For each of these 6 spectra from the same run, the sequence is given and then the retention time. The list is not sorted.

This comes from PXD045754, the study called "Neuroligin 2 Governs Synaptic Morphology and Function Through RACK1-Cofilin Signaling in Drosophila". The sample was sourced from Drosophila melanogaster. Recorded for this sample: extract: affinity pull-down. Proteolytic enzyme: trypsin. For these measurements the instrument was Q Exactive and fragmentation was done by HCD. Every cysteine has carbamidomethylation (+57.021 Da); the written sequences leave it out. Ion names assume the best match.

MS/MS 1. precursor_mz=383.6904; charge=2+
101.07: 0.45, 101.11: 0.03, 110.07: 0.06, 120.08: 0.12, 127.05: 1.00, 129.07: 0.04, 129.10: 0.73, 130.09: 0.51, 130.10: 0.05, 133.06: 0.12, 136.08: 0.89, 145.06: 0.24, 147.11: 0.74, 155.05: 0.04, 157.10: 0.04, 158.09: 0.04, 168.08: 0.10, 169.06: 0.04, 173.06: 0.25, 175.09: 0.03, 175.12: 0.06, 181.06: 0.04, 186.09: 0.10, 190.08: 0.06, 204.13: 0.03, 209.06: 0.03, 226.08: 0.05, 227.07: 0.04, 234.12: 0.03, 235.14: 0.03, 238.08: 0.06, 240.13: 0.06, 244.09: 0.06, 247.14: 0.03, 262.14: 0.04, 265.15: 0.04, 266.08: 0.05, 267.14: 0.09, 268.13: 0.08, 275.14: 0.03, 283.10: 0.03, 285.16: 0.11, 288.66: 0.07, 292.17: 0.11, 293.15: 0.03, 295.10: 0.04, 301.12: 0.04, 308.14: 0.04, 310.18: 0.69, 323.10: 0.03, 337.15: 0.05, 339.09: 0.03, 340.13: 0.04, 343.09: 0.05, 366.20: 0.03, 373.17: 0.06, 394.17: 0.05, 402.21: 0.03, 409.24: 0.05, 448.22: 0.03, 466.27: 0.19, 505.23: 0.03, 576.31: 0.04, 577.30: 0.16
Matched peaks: y1 +K at 147.11, y2 +Y at 310.18, y3 +V at 409.24, y4 +G at 466.27, b2 +GD at 173.06, b3 +Q at 301.12, y1-H2O at 129.10, y1-NH3 at 130.09, y2-H2O at 292.17, y2-NH3 at 293.15, y5-NH3 at 577.30, b2-H2O at 155.05, b3-H2O at 283.10, b4-H2O at 340.13, a2 at 145.06, int. GV at 157.10, int. QG-CO at 158.09, int. QG at 186.09, int. DQ at 244.09, int. QGV at 285.16, immonium Q at 101.07, immonium K at 101.11, immonium Y at 136.08, y1-H2O isotope at 130.10
ID: GDQGVYK
Conf.: secure, 99%
RT (min): 12.8

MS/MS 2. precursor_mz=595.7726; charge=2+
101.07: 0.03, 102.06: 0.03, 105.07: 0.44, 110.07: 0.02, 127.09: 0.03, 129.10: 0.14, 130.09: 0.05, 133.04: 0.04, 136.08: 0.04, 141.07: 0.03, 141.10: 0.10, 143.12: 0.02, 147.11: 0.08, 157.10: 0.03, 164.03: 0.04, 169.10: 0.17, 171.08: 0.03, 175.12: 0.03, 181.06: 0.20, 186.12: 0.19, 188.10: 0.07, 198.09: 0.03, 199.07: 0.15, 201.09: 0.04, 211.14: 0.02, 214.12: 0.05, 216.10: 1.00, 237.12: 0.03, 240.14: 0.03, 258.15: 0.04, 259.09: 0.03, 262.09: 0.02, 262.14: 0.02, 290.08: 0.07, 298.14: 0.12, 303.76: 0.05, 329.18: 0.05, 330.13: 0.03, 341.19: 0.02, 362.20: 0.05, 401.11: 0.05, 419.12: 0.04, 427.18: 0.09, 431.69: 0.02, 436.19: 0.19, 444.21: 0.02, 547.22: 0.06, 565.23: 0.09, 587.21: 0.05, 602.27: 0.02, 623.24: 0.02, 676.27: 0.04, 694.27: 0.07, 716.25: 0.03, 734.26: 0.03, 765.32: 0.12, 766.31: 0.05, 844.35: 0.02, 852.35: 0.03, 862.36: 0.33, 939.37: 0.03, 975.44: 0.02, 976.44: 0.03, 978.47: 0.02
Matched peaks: y1 +K at 147.11, y3 +CE at 436.19, y4 +E at 565.23, y5 +E at 694.27, y6 +A at 765.32, y7 +P at 862.36, y7++ at 431.69, b2 +SQ at 216.10, b3 +L at 329.18, y1-H2O at 129.10, y1-NH3 at 130.09, y2-H2O at 258.15, y4-H2O at 547.22, y5-H2O at 676.27, y7-H2O at 844.35, b2-H2O at 198.09, b2-NH3 at 199.07, a2 at 188.10, int. PA-CO at 141.10, int. PA at 169.10, int. AE at 201.09, int. LP at 211.14, int. EE at 259.09, int. EC-CO at 262.09, int. EC at 290.08, int. PAE at 298.14, int. AEE at 330.13, int. EEC-H2O at 401.11, int. EEC at 419.12, int. PAEE at 427.18, int. PAEEC at 587.21, immonium Q at 101.07, immonium E at 102.06, immonium C(cam) at 133.04
ID: SQLPAEECEK
Conf.: secure, 99%
RT (min): 19.2

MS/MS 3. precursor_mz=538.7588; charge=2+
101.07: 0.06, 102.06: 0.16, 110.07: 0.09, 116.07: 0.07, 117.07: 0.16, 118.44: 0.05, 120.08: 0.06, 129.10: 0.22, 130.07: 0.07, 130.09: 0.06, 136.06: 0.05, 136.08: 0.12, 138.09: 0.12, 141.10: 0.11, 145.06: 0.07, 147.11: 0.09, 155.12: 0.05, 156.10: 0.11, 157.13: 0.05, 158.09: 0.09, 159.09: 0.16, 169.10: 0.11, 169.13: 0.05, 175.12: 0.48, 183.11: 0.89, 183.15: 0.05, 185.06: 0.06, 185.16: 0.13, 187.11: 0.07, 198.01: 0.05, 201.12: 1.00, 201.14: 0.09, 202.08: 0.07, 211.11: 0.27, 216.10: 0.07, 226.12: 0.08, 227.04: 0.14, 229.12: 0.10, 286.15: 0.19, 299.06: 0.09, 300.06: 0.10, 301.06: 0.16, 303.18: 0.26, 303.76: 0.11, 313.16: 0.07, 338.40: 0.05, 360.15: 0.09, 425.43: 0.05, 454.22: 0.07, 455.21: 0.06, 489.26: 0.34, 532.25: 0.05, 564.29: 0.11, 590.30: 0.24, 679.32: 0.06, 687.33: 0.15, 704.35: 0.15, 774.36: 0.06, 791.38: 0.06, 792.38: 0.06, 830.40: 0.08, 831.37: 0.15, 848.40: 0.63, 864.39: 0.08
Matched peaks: y1 +R at 175.12, y2 +Q at 303.18, y3 +W at 489.26, y4 +T at 590.30, y5 +N at 704.35, y6 +S at 791.38, y7 +G at 848.40, b2 +EV at 229.12, y1-NH3 at 158.09, y2-NH3 at 286.15, y5-NH3 at 687.33, y7-H2O at 830.40, y7-NH3 at 831.37, b2-H2O at 211.11, a1 at 102.06, a2 at 201.12, int. GS-CO at 117.07, int. GS at 145.06, int. SN at 202.08, int. NT at 216.10, int. GSNT at 360.15, immonium Q at 101.07, immonium W at 159.09
ID: EVGSNTWQR
Conf.: secure, 99%
RT (min): 25.4

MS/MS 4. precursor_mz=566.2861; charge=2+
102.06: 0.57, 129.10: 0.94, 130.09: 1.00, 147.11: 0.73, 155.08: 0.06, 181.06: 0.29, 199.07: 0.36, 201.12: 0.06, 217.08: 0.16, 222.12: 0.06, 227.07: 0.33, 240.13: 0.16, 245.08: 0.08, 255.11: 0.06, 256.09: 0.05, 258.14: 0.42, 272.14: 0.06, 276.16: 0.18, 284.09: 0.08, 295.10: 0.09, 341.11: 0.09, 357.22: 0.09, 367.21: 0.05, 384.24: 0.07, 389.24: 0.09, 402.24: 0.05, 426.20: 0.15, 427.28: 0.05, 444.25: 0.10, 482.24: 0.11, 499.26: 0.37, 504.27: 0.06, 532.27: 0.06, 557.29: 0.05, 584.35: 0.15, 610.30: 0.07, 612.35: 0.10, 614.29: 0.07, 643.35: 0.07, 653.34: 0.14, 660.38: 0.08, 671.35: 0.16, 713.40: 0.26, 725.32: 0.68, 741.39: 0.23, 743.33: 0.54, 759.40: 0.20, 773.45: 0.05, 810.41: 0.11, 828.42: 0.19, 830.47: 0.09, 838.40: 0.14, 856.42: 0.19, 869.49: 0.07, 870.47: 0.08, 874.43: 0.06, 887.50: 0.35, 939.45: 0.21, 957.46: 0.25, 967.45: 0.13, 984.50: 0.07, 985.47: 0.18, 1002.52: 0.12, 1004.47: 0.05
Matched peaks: y1 +K at 147.11, y2 +E at 276.16, y3 +I at 389.24, y4 +D at 504.27, y6 +IR at 773.45, y7 +G at 830.47, y8 +G at 887.50, y8++ at 444.25, y9 +D at 1002.52, b2 +ED at 245.08, b7 at 743.33, b8 +I at 856.42, y1-H2O at 129.10, y1-NH3 at 130.09, y2-H2O at 258.14, y5-NH3 at 643.35, y8-H2O at 869.49, y8-NH3 at 870.47, b2-H2O at 227.07, b3-H2O at 284.09, b4-H2O at 341.11, b6-H2O at 610.30, b7-H2O at 725.32, b8-H2O at 838.40, b9-H2O at 967.45, a1 at 102.06, a2 at 217.08, a8 at 828.42, prec-H2O++ at 557.29, int. RD at 272.14, int. GGIR at 384.24
ID: EDGGIRDIEK
Conf.: secure, 99%
RT (min): 24.5

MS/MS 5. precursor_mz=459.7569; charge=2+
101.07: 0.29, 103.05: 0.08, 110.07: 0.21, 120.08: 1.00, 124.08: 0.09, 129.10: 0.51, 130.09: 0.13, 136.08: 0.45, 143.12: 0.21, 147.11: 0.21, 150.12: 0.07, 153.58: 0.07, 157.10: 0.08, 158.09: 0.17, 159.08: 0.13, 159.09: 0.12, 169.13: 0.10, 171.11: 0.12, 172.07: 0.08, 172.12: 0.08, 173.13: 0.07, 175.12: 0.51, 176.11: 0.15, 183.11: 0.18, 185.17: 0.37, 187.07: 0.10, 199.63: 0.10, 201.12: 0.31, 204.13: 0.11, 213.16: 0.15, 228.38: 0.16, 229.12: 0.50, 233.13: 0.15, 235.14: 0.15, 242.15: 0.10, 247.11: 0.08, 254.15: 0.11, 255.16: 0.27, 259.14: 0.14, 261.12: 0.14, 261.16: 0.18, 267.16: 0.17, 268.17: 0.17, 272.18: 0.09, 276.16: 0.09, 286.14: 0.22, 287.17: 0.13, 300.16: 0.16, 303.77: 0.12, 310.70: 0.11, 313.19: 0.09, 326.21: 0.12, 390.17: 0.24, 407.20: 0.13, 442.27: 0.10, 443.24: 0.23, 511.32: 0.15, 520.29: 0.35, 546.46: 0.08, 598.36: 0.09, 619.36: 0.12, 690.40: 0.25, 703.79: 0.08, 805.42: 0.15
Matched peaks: y1 +R at 175.12, y2 +T at 276.16, y3 +M at 407.20, y4 +L at 520.29, y5 +V at 619.36, y6 +A at 690.40, y7 +D at 805.42, b2 +LD at 229.12, b3 +A at 300.16, y1-NH3 at 158.09, y2-NH3 at 259.14, a2 at 201.12, int. DAV at 286.14
ID: LDAVLMTR
Conf.: secure, 99%
RT (min): 40.7

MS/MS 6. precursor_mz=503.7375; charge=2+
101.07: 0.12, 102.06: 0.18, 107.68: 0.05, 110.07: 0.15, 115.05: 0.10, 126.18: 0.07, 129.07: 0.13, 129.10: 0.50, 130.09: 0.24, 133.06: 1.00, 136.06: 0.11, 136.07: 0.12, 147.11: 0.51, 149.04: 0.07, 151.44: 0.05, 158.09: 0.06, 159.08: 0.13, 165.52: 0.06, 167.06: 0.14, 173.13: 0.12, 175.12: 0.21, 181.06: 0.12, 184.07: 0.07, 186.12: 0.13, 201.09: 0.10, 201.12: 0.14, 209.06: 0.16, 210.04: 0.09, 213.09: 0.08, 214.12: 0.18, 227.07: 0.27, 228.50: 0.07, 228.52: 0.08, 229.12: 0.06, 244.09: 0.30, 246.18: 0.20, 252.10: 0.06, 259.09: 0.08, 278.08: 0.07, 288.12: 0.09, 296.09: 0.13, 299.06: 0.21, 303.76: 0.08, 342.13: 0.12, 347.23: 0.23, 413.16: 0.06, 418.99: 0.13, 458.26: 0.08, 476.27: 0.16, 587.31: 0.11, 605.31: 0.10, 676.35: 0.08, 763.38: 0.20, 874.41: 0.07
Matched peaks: y1 +K at 147.11, y2 +V at 246.18, y3 +T at 347.23, y4 +E at 476.27, y5 +E at 605.31, y6 +A at 676.35, y7 +S at 763.38, b2 +DQ at 244.09, y1-H2O at 129.10, y1-NH3 at 130.09, y4-H2O at 458.26, y5-H2O at 587.31, b2-NH3 at 227.07, int. SAE at 288.12, immonium Q at 101.07, immonium E at 102.06
ID: DQSAEETVK
Conf.: secure, 99%
RT (min): 12.1